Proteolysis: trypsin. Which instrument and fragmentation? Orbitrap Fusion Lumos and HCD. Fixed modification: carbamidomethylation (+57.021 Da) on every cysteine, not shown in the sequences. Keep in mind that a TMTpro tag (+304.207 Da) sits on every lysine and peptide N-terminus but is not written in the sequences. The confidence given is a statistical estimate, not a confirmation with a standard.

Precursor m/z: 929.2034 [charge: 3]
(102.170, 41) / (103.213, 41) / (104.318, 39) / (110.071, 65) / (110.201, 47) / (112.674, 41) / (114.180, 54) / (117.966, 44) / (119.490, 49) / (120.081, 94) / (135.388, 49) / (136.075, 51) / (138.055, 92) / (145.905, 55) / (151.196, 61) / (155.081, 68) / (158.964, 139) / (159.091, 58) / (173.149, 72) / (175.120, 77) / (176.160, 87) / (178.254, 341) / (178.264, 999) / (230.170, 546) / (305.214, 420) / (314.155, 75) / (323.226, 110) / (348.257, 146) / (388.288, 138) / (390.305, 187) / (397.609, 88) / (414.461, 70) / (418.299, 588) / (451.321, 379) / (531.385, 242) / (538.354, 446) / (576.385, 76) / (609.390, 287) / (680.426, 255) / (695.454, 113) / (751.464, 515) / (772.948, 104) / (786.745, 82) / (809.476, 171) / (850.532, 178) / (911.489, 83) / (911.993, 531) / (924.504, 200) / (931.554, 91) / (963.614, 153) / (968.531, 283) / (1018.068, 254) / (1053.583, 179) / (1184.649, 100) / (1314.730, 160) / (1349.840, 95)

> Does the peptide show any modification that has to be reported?
No, none.

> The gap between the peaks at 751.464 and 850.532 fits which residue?
Spacing 99.068 -> valine (V), residue mass 99.068.

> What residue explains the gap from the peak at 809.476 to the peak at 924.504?
Taking the difference yields 115.028, in agreement with aspartate (D), residue mass 115.027.

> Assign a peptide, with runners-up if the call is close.
IIYDDSKTYDLVAAASK, 99%

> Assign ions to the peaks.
[(451.32, "y1"), (538.35, "y2"), (609.39, "y3"), (680.43, "y4"), (751.46, "y5"), (850.53, "y6"), (963.61, "y7"), (931.55, "y12^2+"), (1184.65, "y16^2+"), (418.30, "b1"), (531.39, "b2"), (809.48, "b4"), (924.50, "b5"), (772.95, "b8^2+"), (911.99, "b10^2+"), (968.53, "b11^2+"), (1018.07, "b12^2+"), (1053.58, "b13^2+"), (390.31, "a1"), (136.08, "imm Y"), (305.21, "intact tag")]

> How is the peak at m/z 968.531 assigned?
Ion b11^2+ is the peak at m/z 968.531: the first 11 residues (IIYDDSKTYDL), charge 2+.

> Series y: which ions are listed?
y1, y2, y3, y4, y5, y6, y7, y12 and y16.

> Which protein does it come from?
Guanylate cyclase soluble subunit beta-1 (Gucy1b1, O54865), residues 41 to 57.